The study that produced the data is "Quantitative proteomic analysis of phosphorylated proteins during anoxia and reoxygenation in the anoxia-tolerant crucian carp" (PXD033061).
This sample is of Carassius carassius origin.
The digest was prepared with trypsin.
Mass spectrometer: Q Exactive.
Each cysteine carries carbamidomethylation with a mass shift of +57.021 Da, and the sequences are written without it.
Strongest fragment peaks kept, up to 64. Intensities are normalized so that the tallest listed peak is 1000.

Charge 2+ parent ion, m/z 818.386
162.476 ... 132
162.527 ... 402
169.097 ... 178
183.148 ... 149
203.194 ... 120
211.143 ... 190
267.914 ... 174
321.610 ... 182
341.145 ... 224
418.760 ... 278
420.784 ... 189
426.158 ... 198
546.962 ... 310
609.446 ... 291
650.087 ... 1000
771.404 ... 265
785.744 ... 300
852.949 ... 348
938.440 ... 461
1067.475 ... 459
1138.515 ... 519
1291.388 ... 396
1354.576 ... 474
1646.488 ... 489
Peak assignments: 169.10 b2; 938.44 y7; 1067.48 y8; 1138.52 y9; 1354.58 y11
Candidate peptides:
1) APLSEAEFEEIMNR [90%]
Modifications: none; Monoisotopic mass: 1634.7610 Da; Matched intensity: 27%; Bonds covered: 5 of 13; Neutral mass: 1634.757 Da; Order taken from the database: A1-P2, S4-E5, F8-R14